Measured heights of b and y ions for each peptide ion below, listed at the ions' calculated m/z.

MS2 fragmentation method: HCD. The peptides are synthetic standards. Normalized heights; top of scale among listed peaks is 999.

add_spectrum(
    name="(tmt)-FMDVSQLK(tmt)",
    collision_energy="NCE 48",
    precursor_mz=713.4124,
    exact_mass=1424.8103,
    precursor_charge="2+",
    msms={
    376.276: (400, "y1"),
    377.239: (599, "b1"),
    489.360: (160, "y2"),
    508.279: (190, "b2"),
    617.418: (50, "y3"),
    623.306: (999, "b3"),
    704.450: (80, "y4"),
    722.374: (130, "b4"),
    803.519: (30, "y5"),
    809.406: (100, "b5"),
    918.546: (10, "y6"),
    937.465: (30, "b6"),
    1050.549: (10, "b7")
}
)

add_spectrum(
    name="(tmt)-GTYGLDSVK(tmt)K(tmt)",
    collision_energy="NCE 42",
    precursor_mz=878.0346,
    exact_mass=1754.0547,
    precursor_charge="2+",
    msms={
    287.192: (390, "b1"),
    376.276: (999, "y1"),
    388.239: (549, "b2"),
    551.303: (260, "b3"),
    608.324: (420, "b4"),
    721.408: (160, "b5"),
    733.534: (519, "y2"),
    832.602: (140, "y3"),
    836.435: (939, "b6"),
    919.634: (749, "y4"),
    923.467: (380, "b7"),
    1022.536: (150, "b8"),
    1034.661: (180, "y5"),
    1204.767: (100, "y7"),
    1367.830: (80, "y8")
}
)

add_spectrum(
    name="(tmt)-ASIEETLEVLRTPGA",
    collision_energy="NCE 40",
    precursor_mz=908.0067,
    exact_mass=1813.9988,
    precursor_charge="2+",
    msms={
    244.129: (669, "y3"),
    301.207: (969, "b1"),
    388.239: (999, "b2"),
    501.323: (250, "b3"),
    630.366: (430, "b4"),
    713.430: (410, "y7"),
    735.922: (320, "b11++"),
    759.409: (559, "b5"),
    860.456: (759, "b6"),
    955.557: (210, "y9"),
    973.540: (250, "b7"),
    1056.605: (240, "y10"),
    1102.583: (569, "b8"),
    1201.651: (180, "b9"),
    1314.690: (310, "y12")
}
)

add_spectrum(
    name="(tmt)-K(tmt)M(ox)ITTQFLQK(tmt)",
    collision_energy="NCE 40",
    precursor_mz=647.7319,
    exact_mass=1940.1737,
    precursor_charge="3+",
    msms={
    252.671: (10, "y2++"),
    294.218: (240, "b1++"),
    309.213: (20, "y3++"),
    367.735: (120, "b2++"),
    376.276: (999, "y1"),
    424.277: (80, "b3++"),
    474.801: (140, "b4++"),
    504.334: (989, "y2"),
    525.325: (110, "b5++"),
    587.428: (220, "b1"),
    589.354: (220, "b6++"),
    604.366: (10, "y8++"),
    617.418: (749, "y3"),
    662.889: (80, "b7++"),
    719.431: (30, "b8++"),
    734.464: (30, "b2"),
    764.487: (509, "y4"),
    847.548: (40, "b3"),
    892.545: (260, "y5"),
    948.595: (30, "b4"),
    993.593: (260, "y6"),
    1094.641: (140, "y7"),
    1177.702: (30, "b6"),
    1207.725: (50, "y8"),
    1324.770: (10, "b7"),
    1565.913: (60, "b9")
}
)

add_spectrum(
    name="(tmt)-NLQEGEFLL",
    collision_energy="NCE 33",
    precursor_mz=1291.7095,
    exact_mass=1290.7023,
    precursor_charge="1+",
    msms={
    245.186: (20, "y2"),
    344.213: (609, "b1"),
    457.297: (599, "b2"),
    585.356: (709, "b3"),
    714.398: (679, "b4"),
    771.420: (320, "b5"),
    900.462: (999, "b6"),
    1047.531: (819, "b7"),
    1160.615: (460, "b8")
}
)

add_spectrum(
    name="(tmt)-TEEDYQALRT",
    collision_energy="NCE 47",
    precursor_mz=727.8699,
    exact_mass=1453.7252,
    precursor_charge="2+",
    msms={
    276.167: (40, "y2"),
    331.218: (130, "b1"),
    389.251: (30, "y3"),
    460.260: (190, "b2"),
    588.346: (20, "y5"),
    589.303: (160, "b3"),
    704.330: (999, "b4"),
    751.410: (150, "y6"),
    866.437: (40, "y7"),
    867.393: (150, "b5"),
    995.452: (90, "b6"),
    1066.489: (20, "b7"),
    1124.522: (20, "y9"),
    1179.573: (30, "b8")
}
)

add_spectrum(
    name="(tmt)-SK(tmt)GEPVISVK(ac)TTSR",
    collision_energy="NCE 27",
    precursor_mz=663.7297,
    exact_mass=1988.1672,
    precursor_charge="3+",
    msms={
    175.119: (30, "y1"),
    262.151: (10, "y2"),
    317.202: (10, "b1"),
    317.680: (10, "y5++"),
    337.734: (40, "b2++"),
    363.199: (20, "y3"),
    366.244: (20, "b3++"),
    367.214: (10, "y6++"),
    410.730: (10, "y7++"),
    430.766: (999, "b4++"),
    464.246: (30, "y4"),
    467.272: (20, "y8++"),
    479.292: (40, "b5++"),
    528.826: (350, "b6++"),
    565.332: (70, "y10++"),
    585.368: (260, "b7++"),
    628.884: (80, "b8++"),
    634.352: (40, "y5"),
    678.419: (30, "b9++"),
    733.420: (20, "y6"),
    763.471: (30, "b10++"),
    813.995: (20, "b11++"),
    820.452: (50, "y7"),
    860.524: (20, "b4"),
    933.536: (50, "y8"),
    1129.658: (30, "y10")
}
)

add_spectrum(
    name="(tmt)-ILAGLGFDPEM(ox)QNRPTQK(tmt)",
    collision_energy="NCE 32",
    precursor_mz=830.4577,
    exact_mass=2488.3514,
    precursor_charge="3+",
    msms={
    343.254: (230, "b1"),
    376.276: (60, "y1"),
    456.338: (170, "b2"),
    504.334: (20, "y2"),
    527.375: (150, "b3"),
    550.822: (20, "y7++"),
    584.397: (80, "b4"),
    624.340: (70, "y8++"),
    697.481: (100, "b5"),
    702.435: (120, "y4"),
    737.388: (999, "y10++"),
    754.502: (40, "b6"),
    794.901: (10, "y11++"),
    868.435: (10, "y12++"),
    894.469: (20, "b14++"),
    896.946: (60, "y13++"),
    901.571: (40, "b7"),
    953.488: (20, "y14++"),
    981.999: (80, "y15++"),
    1016.598: (689, "b8"),
    1074.059: (90, "y17++"),
    1242.693: (40, "b10")
}
)

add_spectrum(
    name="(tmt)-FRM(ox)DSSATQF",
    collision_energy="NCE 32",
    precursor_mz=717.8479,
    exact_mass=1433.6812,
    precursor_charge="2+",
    msms={
    166.086: (250, "y1"),
    294.145: (312, "y2"),
    377.239: (62, "b1"),
    395.193: (125, "y3"),
    441.721: (62, "b5++"),
    485.237: (187, "b6++"),
    520.755: (312, "b7++"),
    533.340: (125, "b2"),
    571.279: (500, "b8++"),
    635.308: (999, "b9++"),
    640.294: (62, "y6"),
    795.402: (187, "b4"),
    969.466: (62, "b6"),
    1040.503: (250, "b7"),
    1141.551: (312, "b8")
}
)

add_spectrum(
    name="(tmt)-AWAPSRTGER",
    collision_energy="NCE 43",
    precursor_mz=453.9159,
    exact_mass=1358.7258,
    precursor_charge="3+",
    msms={
    175.119: (999, "y1"),
    301.207: (879, "b1"),
    304.162: (40, "y2"),
    309.670: (30, "y5++"),
    353.186: (20, "y6++"),
    361.183: (200, "y3"),
    401.712: (180, "y7++"),
    437.230: (130, "y8++"),
    449.758: (40, "b6++"),
    462.231: (350, "y4"),
    487.287: (829, "b2"),
    528.793: (20, "b8++"),
    530.270: (140, "y9++"),
    558.324: (589, "b3"),
    593.314: (90, "b9++"),
    618.332: (10, "y5"),
    802.417: (40, "y7"),
    873.454: (20, "y8")
}
)

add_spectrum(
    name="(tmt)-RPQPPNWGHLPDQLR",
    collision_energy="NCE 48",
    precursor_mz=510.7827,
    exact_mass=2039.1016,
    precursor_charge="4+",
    msms={
    175.119: (571, "y1"),
    288.203: (86, "y2"),
    306.195: (228, "b3++"),
    314.674: (57, "y5++"),
    354.721: (314, "b4++"),
    386.271: (171, "b1"),
    403.248: (257, "b5++"),
    416.262: (714, "y3"),
    460.269: (999, "b6++"),
    483.324: (114, "b2"),
    531.289: (314, "y4"),
    553.309: (285, "b7++"),
    581.820: (485, "b8++"),
    611.383: (86, "b3"),
    628.341: (913, "y5"),
    741.425: (114, "y6"),
    919.531: (314, "b6"),
    1162.632: (86, "b8")
}
)